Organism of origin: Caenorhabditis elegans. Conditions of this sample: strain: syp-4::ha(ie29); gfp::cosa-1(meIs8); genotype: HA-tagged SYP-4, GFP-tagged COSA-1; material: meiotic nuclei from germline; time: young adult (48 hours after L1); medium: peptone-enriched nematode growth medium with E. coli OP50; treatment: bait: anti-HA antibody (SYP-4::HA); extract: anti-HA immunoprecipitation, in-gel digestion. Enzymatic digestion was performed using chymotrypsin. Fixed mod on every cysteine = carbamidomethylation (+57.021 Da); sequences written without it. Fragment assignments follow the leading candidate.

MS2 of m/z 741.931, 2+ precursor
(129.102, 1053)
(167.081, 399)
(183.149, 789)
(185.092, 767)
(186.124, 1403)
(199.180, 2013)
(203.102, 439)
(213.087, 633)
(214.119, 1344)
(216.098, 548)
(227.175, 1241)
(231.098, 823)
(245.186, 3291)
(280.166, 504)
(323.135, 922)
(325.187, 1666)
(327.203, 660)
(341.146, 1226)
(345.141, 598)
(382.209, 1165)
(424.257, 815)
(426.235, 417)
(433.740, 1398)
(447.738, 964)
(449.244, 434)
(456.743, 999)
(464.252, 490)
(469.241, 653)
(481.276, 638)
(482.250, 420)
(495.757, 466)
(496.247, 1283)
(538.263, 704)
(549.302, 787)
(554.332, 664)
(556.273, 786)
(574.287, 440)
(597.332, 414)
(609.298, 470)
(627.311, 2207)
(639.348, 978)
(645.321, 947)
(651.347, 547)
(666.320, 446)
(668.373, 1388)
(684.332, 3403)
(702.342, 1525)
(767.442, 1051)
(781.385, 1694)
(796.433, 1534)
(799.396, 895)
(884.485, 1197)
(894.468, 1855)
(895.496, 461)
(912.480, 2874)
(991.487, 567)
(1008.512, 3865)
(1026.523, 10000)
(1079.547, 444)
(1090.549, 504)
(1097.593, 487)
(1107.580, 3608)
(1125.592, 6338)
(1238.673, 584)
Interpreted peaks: 245.186: y2 +LL, 231.098: b2 +ET, 574.287: b5 +QKS, 645.321: b6 +A, 702.342: b7 +G, 799.396: b8 +P, 912.480: b9 +I, 456.743: b9 2+, 1026.523: b10 +N, 1125.592: b11 +V, 1238.673: b12 +I, 227.175: y2-H2O, 213.087: b2-H2O, 341.146: b3-H2O, 469.241: b4-H2O, 556.273: b5-H2O, 627.311: b6-H2O, 684.332: b7-H2O, 781.385: b8-H2O, 894.468: b9-H2O, 447.738: b9-H2O 2+, 1008.512: b10-H2O, 1107.580: b11-H2O, 203.102: a2, 884.485: a9, 1097.593: a11, 186.124: int. NV-CO, 214.119: int. NV, 216.098: int. SAG, 325.187: int. PIN, 327.203: int. INV, 382.209: int. GPIN, 424.257: int. PINV
Suggested sequence: ETQKSAGPINVILL
Confidence: very strong, 99%
Molecular formula: C66H115N17O21; Monoisotopic mass: 1481.8453 Da; Backbone bonds with an ion: 9 of 13; From protein: Large ribosomal subunit protein bL9m (mrpl-9, Q95X39); Location: 58-71; Protein's organism: Caenorhabditis elegans